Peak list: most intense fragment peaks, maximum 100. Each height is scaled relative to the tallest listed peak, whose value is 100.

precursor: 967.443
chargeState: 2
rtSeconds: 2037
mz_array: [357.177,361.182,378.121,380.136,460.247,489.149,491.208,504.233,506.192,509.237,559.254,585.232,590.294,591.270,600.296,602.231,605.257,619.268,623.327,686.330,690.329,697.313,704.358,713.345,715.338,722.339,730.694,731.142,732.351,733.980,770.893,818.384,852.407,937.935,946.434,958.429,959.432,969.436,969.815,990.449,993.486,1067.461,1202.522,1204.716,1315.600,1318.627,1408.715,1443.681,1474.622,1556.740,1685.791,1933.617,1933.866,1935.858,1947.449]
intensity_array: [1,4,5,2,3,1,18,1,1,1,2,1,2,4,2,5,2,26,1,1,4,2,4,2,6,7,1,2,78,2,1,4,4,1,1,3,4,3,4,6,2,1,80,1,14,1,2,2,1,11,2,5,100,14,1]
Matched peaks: 361.182 -> y(3) +GER | 460.247 -> y(4) +V | 690.329 -> y(6) +TE | 818.384 -> y(7) +Q | 990.449 -> y(9) +GD | 1202.522 -> y(11) +PD | 1315.600 -> y(12) +L | 1443.681 -> y(13) +Q | 722.339 -> y(13)(2+) | 1556.740 -> y(14) +L | 852.407 -> y(15)(2+) +F | 378.121 -> b(3) +DDF | 491.208 -> b(4) +L | 619.268 -> b(5) +Q | 732.351 -> b(6) +L | 1474.622 -> b(13) | 1685.791 -> y(15)-18 | 591.270 -> a(5) | 704.358 -> a(6) | 958.429 -> prec-18(2+) | 1933.866 -> prec
Putative peptide: DDFLQLPDGDQTEVGER, probability 0.99
Modifications: none
Bonds covered: 10 of 16
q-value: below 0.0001

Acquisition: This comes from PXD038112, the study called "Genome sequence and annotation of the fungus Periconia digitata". Organism of origin: Periconia digitata. Peptides were generated by digestion with trypsin. Note that the instrument was timsTOF Pro.